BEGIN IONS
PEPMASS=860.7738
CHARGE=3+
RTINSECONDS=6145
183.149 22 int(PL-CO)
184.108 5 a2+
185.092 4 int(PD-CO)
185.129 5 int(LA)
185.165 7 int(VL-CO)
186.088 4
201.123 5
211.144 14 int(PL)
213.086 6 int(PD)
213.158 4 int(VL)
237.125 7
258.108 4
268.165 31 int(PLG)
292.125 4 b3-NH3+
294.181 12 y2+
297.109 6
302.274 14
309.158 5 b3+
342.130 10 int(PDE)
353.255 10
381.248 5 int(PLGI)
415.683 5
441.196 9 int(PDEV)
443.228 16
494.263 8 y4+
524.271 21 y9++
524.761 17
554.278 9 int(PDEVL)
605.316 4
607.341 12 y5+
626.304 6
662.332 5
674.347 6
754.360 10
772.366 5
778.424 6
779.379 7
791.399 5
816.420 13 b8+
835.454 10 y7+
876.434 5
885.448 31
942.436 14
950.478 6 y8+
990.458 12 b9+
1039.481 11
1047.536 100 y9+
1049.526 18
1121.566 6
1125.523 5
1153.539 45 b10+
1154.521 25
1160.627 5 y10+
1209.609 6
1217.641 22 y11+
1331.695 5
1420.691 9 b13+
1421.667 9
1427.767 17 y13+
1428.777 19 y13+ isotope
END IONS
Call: NPPPPLEAC(pam)YPLGIPDEVLAEFK
Conf.: likely, 65%

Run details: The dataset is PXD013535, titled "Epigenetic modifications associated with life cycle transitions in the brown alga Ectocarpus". Sampled organism(s): Ectocarpus siliculosus. Digest: trypsin. Tandem mass spectra were obtained on Q Exactive HF-X by means of HCD fragmentation.